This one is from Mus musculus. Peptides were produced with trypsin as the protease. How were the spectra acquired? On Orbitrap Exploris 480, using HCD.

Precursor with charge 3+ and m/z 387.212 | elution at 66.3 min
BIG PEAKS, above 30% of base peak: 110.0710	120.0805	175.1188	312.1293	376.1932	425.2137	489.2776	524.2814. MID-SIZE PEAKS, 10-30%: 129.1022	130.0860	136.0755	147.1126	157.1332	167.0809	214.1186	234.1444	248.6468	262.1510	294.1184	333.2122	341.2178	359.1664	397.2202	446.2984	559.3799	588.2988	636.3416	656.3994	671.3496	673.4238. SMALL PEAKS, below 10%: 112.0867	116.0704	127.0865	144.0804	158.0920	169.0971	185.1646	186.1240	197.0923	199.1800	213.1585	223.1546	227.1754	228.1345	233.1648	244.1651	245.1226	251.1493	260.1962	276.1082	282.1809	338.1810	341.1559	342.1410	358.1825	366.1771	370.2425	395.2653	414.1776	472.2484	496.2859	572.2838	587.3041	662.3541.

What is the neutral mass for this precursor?
The neutral mass is 1158.614 Da, from (m/z − 1.00728) × 3.

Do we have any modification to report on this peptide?
None.

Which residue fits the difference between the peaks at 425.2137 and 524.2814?
The interval measures 99.0677 and matches valine (V), residue mass 99.0684.

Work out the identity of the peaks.
376.1932 -> y3 | 120.0805 -> imm F | 425.2137 -> b4 | 175.1188 -> y1 | 312.1293 -> b3 | 524.2814 -> b5 | 489.2776 -> y4 | 110.0710 -> imm H | 359.1664 -> y3-NH3 | 262.1510 -> y2 | 636.3416 -> y5 | 671.3496 -> b6 | 294.1184 -> b3-H2O | 397.2202 -> a4 | 251.1493 -> internal-HL | 245.1226 -> y2-NH3 | 158.0920 -> y1-NH3 | 185.1646 -> internal-LV-CO | 228.1345 -> internal-IN | 213.1585 -> internal-LV | 496.2859 -> a5 | 472.2484 -> y4-NH3 | 358.1825 -> y3-H2O | 338.1810 -> internal-SHL | 112.0867 -> imm R-NH3 | 223.1546 -> internal-HL-CO

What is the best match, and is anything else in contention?
#1 SSHLVFINSR: firm, 99%
Likely also present: VNLLVSK (2+), giving 147.1126 -> y1 | 214.1186 -> b2 | 234.1444 -> y2 | 333.2122 -> y3 | 446.2984 -> y4 | 559.3799 -> y5 | 673.4238 -> y6